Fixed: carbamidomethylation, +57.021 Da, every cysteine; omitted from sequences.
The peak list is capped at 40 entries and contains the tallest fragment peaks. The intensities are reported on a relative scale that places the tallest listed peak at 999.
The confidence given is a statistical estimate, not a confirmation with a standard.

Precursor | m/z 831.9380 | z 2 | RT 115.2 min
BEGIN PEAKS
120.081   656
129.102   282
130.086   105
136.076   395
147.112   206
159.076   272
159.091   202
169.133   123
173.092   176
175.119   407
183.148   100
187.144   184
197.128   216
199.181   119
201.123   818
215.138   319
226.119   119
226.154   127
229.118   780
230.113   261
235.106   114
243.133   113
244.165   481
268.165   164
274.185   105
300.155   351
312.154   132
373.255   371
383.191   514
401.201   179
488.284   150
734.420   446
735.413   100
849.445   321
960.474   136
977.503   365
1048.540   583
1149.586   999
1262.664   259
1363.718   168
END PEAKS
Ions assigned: 175.12: y1; 274.19: y2; 373.26: y3; 488.28: y4; 734.42: y6; 849.45: y7; 977.50: y8; 1048.54: y9; 1149.59: y10; 1262.66: y11; 1363.72: y12; 229.12: b2; 300.16: b3; 401.20: b4; 960.47: y8-NH3; 383.19: b4-H2O; 201.12: a2; 173.09: internal AT; 187.14: internal TL-CO; 197.13: internal TL-H2O; 215.14: internal TL; 120.08: imm F
Rank 1: DLATLTAQDFVDVVR (0.99)
Modifications: none
Chemical formula: C73H119N19O25
Theoretical neutral mass: 1661.8625 Da
Intensity explained: 71%
Backbone bonds with an ion: 12 of 14
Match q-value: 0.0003
Measured neutral mass: 1661.861 Da
Residues the ladder does not order: D1-L2, F10-V11

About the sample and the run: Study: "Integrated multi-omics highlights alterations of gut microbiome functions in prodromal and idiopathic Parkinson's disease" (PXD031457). Sample conditions: organism: human gut metagenome; material: feces. enzyme=trypsin. The spectra were recorded on Q Exactive HF.